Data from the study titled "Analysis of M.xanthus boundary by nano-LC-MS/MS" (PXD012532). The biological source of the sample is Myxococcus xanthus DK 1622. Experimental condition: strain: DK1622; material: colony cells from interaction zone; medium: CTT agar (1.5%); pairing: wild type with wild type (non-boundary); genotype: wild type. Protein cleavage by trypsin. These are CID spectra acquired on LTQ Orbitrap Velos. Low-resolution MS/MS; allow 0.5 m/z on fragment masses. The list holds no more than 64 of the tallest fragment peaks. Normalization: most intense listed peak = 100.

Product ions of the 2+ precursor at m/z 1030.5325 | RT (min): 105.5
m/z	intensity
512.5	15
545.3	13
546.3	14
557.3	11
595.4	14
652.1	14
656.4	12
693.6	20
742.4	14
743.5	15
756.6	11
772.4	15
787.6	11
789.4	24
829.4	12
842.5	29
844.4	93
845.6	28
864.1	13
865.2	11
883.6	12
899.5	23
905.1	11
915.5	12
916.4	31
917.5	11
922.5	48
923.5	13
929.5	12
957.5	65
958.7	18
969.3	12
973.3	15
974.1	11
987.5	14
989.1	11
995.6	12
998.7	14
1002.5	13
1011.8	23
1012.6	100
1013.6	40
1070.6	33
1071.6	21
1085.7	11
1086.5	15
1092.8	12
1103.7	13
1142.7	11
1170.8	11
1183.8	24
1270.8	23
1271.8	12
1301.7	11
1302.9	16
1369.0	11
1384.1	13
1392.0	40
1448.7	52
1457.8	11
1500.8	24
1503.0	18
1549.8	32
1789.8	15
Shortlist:
1) LYGGNGDLSLLLGNQWSPR	0.99
Error: +0.9 ppm; Share of listed intensity explained: 31%; Backbone bonds with an ion: 7 of 18; Observed mass: 2059.050 Da; Termini: one end was not made by the enzyme; Stretches of unproven order: L1-G3, G4-L8, N14-R19
Marked peaks: 844.4 = y7; 957.5 = y8; 1070.6 = y9; 845.6 = y7 iso1; 1183.8 = y10; 1270.8 = y11; 1071.6 = y9 iso1; 958.7 = y8 iso1; 772.4 = b8-18; 1086.5 = b11-17; 545.3 = y4 or b6-17; 864.1 = y16^2+; 1103.7 = b11; 1271.8 = y11 iso1; 656.4 = y5-17; 787.6 = y6; 1085.7 = b11-18